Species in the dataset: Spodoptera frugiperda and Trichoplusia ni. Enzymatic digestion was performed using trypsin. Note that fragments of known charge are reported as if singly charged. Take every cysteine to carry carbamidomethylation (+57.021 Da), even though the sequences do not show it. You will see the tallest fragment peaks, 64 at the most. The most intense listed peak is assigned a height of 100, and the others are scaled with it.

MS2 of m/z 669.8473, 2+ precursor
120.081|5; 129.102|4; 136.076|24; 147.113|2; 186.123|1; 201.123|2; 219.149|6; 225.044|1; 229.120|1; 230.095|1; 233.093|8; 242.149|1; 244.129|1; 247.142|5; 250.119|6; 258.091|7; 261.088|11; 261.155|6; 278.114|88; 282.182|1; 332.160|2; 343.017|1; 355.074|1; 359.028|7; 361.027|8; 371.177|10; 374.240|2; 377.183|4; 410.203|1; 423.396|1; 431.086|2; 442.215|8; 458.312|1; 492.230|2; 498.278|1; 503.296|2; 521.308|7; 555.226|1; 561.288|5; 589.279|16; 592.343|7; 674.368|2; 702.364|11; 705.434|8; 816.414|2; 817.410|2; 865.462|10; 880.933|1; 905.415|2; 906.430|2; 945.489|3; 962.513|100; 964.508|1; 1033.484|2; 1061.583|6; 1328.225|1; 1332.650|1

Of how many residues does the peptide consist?
Residues: 11.

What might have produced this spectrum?
YNVPCLAFINK (99%)

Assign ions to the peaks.
120.081 immonium F; 129.102 y1-H2O; 136.076 immonium Y; 147.113 y1; 230.095 PC-CO internal; 244.129 y2-NH3; 250.119 a2; 258.091 PC internal; 261.088 b2-NH3; 261.155 y2; 278.114 b2; 371.177 PCL internal; 374.240 y3; 377.183 b3; 442.215 PCLA internal; 492.230 CLAF internal; 503.296 y4-H2O; 521.308 y4; 589.279 PCLAF internal; 592.343 y5; 702.364 PCLAFI internal; 705.434 y6; 865.462 y7; 945.489 y8-NH3; 962.513 y8; 1061.583 y9

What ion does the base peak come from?
The m/z 962.513 peak is y8, meaning the last 8 residues (PCLAFINK), charge 1+.

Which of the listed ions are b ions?
b2 and b3.

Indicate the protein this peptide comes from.
Elongation factor G, mitochondrial (LOC118273526, A0A9R0ENB6, Spodoptera frugiperda), residues 161 to 171 (not unique: other genes encoding it, 2).

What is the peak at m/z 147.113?
What appears at m/z 147.113 is y1, namely the last residue (K), charge 1+.